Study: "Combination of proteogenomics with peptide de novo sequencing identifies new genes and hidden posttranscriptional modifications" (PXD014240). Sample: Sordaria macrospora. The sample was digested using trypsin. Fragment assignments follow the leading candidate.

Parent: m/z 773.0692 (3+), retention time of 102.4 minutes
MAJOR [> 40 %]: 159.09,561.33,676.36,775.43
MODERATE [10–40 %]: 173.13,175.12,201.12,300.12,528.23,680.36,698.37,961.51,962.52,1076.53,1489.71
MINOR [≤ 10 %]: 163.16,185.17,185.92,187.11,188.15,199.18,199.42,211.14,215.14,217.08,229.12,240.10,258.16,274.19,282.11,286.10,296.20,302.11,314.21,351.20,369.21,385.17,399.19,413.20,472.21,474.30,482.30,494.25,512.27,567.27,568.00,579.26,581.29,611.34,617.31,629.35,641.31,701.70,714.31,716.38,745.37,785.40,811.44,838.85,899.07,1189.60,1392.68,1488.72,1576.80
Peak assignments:
676.36 y6
775.43 y7
561.33 y5
1076.53 y9
961.51 y8
528.23 int. PSDLD
201.12 b2
173.13 a2
300.12 int. PSD
175.12 y1
698.37 b7-H2O
1488.72 y13
714.31 int. PSDLDW
413.20 int. LPSD
229.12 int. DL
716.38 b7
314.21 b3
512.27 b5-H2O
282.11 int. PSD-H2O
474.30 y4
187.11 int. SV
617.31 b6
302.11 int. DW
296.20 b3-H2O
211.14 int. LP
217.08 int. SE
274.19 y2
Putative IDs:
#1 SLLSESVLPSDLDWVDSSLVR (0.99)
PTMs: none | Elemental formula: C102H165N25O36 | Taxon: Sordaria macrospora | Specificity: one end was not made by the enzyme